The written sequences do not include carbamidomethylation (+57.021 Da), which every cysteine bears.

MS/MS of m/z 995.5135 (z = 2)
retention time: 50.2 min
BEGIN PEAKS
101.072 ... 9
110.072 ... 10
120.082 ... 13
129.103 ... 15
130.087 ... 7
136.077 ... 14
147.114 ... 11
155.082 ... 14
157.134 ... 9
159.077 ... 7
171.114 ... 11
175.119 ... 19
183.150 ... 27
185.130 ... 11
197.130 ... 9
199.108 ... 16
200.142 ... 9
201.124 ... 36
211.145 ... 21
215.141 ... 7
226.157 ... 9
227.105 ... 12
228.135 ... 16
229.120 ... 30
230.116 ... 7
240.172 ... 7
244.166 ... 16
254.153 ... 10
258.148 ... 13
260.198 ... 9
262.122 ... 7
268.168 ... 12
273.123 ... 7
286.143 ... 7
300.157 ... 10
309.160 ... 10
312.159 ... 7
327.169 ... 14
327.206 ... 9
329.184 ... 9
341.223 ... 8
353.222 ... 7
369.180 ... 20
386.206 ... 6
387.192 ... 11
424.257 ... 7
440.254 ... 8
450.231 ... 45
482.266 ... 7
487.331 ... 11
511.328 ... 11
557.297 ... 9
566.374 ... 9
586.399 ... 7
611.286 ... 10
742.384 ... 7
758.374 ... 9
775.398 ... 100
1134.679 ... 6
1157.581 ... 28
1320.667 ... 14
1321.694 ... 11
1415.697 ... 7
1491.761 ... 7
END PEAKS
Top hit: N(+0.98)IASLGIYPAVDPLDSTSR
Confidence in the match: 0.98
Modified residues: deamidation on N1
Theoretical neutral mass: 1989.0055 Da
Precursor mass error: +3.5 ppm
Observed mass: 1989.012 Da
Order taken from the database: N1-I2, L5-G6, P9-D12, P13-D15, S16-S18
Peaks accounted for: 175.119: y1; 450.231: y4; 775.398: y7; 1157.581: y11; 1320.667: y12; 229.120: b2; 300.157: b3; 387.192: b4; 557.297: b6; 758.374: y7-17; 1415.697: y13-18; 369.180: b4-18; 482.266: b5-18; 201.124: a2; 157.134: internal IA-28; 159.077: internal AS; 171.114: internal LG; 183.150: internal PL-28; 185.130: internal IA; 211.145: internal PL; 258.148: internal SLG; 268.168: internal PAV; 286.143: internal AVD; 312.159: internal VDP; 329.184: internal ASLG; 136.077: Y immonium

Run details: Cleaved with trypsin. Note that the data were acquired on LTQ Orbitrap Elite with HCD fragmentation.